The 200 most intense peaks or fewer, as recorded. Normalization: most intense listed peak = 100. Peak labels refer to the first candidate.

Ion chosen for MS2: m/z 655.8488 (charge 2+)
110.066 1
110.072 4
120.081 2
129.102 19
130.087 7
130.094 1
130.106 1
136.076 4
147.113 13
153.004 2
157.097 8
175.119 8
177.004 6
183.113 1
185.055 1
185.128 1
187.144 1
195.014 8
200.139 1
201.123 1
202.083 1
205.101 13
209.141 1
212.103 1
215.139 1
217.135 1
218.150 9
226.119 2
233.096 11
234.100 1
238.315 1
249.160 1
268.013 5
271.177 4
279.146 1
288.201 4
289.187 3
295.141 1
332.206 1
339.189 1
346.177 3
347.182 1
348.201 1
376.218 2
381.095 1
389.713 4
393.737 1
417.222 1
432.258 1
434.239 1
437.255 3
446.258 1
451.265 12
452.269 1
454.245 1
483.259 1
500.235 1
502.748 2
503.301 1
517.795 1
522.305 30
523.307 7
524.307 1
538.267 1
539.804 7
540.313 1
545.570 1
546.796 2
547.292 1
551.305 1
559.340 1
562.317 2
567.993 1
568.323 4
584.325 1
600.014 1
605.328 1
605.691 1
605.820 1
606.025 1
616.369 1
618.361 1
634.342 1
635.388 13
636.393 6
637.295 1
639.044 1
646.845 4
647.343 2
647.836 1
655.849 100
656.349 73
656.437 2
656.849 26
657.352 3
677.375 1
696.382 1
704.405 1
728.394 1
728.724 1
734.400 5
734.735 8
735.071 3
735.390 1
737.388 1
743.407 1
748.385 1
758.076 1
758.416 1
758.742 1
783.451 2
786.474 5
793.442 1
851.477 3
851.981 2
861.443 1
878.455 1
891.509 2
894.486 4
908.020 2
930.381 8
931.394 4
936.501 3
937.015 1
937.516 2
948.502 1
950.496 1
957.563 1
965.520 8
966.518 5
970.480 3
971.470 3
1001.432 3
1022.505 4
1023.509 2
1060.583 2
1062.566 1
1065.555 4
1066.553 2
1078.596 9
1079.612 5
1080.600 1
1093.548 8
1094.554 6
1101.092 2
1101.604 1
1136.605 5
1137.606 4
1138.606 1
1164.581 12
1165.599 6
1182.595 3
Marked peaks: 147.113 -> y1+, 218.150 -> y2+, 289.187 -> y3+, 376.218 -> y4+, 793.442 -> y7+, 894.486 -> y8+, 965.520 -> y9+, 483.259 -> y9++, 1078.596 -> y10+, 539.804 -> y10++, 605.328 -> y11++, 233.096 -> b2+, 346.177 -> b3+, 417.222 -> b4+, 1022.505 -> b9+, 1093.548 -> b10+, 1164.581 -> b11+, 129.102 -> y1-H2O+, 130.087 -> y1-NH3+, 200.139 -> y2-H2O+, 201.123 -> y2-NH3+, 271.177 -> y3-H2O+, 948.502 -> y9-NH3+, 1060.583 -> y10-H2O+, 502.748 -> b9-H2O++, 538.267 -> b10-H2O++, 205.101 -> a2+, 1065.555 -> a10+, 646.845 -> parent-H2O++, 655.849 -> parent++, 120.081 -> immonium F, 130.106 -> y1-H2O+ isotope, 234.100 -> b2+ isotope, 347.182 -> b3+ isotope, 647.343 -> parent-H2O++ isotope, 656.349 -> parent++ isotope, 656.849 -> parent++ 2nd isotope, 657.352 -> parent++ 3rd isotope, 966.518 -> y9+ isotope, 1023.509 -> b9+ isotope, 1066.553 -> a10+ isotope, 1094.554 -> b10+ isotope
Best candidate: TMLATRNFSAAK, 99%
Chemical formula: C56H95N17O17S
Calculated mass: 1309.6813 Da
Intensity explained: 57%
Bonds covered: 9 of 11
Source protein: Calcium/calmodulin-dependent protein kinase type II subunit delta (CAMK2D, Q13557)
Taxon: Homo sapiens
Order taken from the database: R6-F8

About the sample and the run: The sample was taken from Homo sapiens. Fragmentation used: HCD.